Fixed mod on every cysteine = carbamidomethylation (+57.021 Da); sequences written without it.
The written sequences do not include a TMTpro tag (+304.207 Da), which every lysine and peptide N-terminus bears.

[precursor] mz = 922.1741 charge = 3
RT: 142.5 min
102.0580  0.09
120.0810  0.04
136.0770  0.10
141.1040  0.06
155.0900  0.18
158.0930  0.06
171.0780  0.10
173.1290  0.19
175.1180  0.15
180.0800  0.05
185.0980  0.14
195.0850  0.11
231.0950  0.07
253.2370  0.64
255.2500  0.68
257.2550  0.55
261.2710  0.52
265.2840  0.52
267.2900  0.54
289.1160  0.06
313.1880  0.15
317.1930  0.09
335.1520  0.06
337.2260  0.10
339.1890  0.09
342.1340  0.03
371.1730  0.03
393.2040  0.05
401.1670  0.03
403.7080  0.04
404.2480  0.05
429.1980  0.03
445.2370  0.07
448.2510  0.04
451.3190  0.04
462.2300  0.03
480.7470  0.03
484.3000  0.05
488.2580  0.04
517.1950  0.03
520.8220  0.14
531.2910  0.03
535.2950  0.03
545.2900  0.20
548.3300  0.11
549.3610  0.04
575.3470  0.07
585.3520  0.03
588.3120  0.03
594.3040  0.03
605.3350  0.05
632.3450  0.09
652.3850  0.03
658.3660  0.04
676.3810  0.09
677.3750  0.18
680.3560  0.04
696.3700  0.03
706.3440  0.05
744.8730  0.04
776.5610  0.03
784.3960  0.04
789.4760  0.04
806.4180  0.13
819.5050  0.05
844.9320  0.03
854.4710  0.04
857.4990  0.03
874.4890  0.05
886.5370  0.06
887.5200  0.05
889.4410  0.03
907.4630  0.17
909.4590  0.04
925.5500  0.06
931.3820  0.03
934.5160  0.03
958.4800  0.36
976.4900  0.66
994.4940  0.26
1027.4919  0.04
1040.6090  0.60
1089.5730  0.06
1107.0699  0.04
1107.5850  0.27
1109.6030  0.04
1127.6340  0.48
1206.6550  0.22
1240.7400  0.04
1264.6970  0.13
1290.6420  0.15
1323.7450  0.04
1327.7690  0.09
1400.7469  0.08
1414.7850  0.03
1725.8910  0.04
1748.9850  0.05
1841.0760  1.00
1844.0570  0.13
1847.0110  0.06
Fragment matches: 175.1180 -> y(1), 575.3470 -> y(5), 789.4760 -> y(7), 886.5370 -> y(8), 1040.6090 -> y(10), 1127.6340 -> y(11), 1240.7400 -> y(12), 1327.7690 -> y(13), 1414.7850 -> y(14), 548.3300 -> b(3), 677.3750 -> b(4), 806.4180 -> b(5), 907.4630 -> b(6), 994.4940 -> b(7), 1107.5850 -> b(8), 1206.6550 -> b(9), 158.0930 -> y(1)-NH3, 925.5500 -> y(9)-H2O, 889.4410 -> b(6)-H2O, 976.4900 -> b(7)-H2O, 1089.5730 -> b(8)-H2O
Plausible peptides:
1. SGVEETSLVGSSSISPGPLTSLSLR (0.90)
Mass error: +6.4 ppm
Intensity explained: 29%
Bond coverage: 16 of 24
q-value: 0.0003
Measured neutral mass: 2763.500 Da

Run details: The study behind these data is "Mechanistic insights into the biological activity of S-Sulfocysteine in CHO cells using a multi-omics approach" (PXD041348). Taxonomy: Cricetulus griseus. Experimental condition: run type: fraction series; strain: CHO-K1 GS; material: cells; extract: tryptic peptides, high pH reversed-phase fraction; fraction: fraction 3. The digestion used trypsin. Instrument used: timsTOF Pro.